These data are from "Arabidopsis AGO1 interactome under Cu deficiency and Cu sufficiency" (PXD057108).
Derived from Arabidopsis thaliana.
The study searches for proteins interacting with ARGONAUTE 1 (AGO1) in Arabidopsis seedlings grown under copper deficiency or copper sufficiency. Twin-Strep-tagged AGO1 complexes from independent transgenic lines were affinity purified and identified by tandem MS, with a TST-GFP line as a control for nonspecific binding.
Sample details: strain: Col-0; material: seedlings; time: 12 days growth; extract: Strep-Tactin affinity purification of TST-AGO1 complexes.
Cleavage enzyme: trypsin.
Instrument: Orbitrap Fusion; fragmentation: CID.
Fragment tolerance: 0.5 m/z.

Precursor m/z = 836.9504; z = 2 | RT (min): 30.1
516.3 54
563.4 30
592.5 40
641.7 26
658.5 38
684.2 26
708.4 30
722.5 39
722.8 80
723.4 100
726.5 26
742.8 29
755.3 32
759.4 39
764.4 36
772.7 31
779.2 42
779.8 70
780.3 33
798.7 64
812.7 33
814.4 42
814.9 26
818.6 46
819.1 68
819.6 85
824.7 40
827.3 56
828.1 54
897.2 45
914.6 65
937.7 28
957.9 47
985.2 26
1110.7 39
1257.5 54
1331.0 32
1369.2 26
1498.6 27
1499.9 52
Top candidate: KTLDEGDQGALKEIR (0.90)
Formula: C70H121N21O26 | Theoretical neutral mass: 1671.8792 Da | Precursor mass error: +4.2 ppm | Bonds covered: 5 of 14 | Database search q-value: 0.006
Assigned peaks: 914.6 -> y8, 722.5 -> y13²⁺, 759.4 -> b7, 658.5 -> y5, 1331.0 -> y12, 1498.6 -> b14